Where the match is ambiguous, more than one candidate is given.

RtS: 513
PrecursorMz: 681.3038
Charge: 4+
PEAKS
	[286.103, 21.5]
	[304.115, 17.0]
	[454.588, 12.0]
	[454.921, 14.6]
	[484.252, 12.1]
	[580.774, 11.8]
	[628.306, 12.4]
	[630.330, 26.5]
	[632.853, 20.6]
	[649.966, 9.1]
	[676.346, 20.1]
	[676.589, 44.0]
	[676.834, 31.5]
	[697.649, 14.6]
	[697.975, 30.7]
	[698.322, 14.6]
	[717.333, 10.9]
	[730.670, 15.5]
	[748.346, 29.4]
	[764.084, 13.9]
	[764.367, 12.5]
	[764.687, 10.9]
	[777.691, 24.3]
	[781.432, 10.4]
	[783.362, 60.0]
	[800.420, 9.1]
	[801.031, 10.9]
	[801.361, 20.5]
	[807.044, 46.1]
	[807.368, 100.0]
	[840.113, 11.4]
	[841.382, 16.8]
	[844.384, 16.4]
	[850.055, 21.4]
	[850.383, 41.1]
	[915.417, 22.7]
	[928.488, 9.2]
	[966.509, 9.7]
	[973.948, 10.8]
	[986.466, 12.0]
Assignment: SSEAGTVGSHQGEPSSTHASAEGSPPDR
Probability correct: 90%
Mods: none; Molecular formula: C108H168N36O47; Monoisotopic mass: 2721.1863 Da; Explained intensity: 43%; Bonds covered: 13 of 27; Protein match: histidine kinase (MXAN_7206, Q1CWA4); Protein's organism: Myxococcus xanthus; Precursor neutral mass: 2721.186 Da; Order not shown by the fragments: G8-S9, H10-Q11, G12-E13, P14-H18, S20-E22, G23-S24, P25-R28
Marked peaks: 783.362: y24+++; 807.044: y25+++; 850.383: y26+++ M+1; 748.346: y15++; 915.417: y9; 286.103: b3-H2O; 850.055: y26+++; 304.115: b3; 841.382: y17++; 730.670: y22+++; 697.649: y21+++; 764.367: y23+++; 628.306: y6; 484.252: y4; 986.466: y10; 973.948: y19++

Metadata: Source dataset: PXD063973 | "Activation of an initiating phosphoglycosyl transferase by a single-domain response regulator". The sample under study is from Myxococcus xanthus DK 1622. Conditions of this sample: strain: DK1622 background; material: cells. Digested with trypsin. Setup: Orbitrap Exploris 480, HCD.